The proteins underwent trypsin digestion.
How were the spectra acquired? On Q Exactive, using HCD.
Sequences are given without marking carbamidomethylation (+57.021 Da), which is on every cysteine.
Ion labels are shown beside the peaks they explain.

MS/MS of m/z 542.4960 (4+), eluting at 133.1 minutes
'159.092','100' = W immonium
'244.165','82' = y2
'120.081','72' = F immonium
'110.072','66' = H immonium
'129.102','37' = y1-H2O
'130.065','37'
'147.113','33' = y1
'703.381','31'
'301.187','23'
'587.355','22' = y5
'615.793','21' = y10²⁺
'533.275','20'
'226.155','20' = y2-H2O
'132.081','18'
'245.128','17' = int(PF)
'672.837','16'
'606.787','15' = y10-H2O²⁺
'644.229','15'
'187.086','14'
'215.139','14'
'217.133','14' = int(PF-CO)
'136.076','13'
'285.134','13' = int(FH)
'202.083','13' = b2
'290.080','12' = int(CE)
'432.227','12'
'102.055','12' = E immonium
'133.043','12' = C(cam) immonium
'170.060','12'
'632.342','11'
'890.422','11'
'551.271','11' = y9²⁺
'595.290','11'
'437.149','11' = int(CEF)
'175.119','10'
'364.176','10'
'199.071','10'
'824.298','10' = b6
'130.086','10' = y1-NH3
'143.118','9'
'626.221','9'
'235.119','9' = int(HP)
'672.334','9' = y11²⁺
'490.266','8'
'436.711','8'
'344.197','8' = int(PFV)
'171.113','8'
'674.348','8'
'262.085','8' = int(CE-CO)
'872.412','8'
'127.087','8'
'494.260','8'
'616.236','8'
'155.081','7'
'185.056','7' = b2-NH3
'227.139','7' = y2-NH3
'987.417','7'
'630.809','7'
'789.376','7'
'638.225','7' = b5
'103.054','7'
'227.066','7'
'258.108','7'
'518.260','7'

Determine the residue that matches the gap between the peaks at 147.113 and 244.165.
Gap 97.052: proline (P), residue mass 97.053.

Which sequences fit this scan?
SNCEFWIEDDFHPFVPK
Conf.: 0.99
Alternative assignments: none in contention

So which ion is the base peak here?
Ion W immonium is the peak at m/z 159.092: the immonium ion of tryptophan.

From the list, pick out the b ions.
b2, b5 and b6.

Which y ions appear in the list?
y1, y2, y5, y9, y10 and y11.

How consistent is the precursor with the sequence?
The error is +1.5 ppm relative to the theoretical m/z of 542.4952.